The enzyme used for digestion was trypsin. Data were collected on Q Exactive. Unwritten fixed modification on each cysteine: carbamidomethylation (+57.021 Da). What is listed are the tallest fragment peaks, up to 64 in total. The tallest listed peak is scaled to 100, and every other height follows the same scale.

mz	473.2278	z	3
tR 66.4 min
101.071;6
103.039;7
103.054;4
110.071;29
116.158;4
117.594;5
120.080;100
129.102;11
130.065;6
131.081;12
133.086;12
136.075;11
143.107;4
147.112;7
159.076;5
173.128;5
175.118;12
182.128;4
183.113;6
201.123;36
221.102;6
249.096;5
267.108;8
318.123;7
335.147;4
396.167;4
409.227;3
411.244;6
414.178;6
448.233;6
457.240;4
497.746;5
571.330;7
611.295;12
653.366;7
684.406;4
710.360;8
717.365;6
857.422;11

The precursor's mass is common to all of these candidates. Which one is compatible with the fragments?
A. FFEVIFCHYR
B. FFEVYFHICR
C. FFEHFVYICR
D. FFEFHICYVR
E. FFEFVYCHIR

Choose C, FFEHFVYICR.

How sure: firm, 99%
Fragment ions: immonium F at 120.08; immonium H at 110.07; y4 at 611.30; y1 at 175.12; y6 at 857.42; immonium Y at 136.08; int EH at 267.11; y5 at 710.36; y2-NH3 at 318.12; y3 at 448.23; y7²⁺ at 497.75; int EH-H2O at 249.10; y2 at 335.15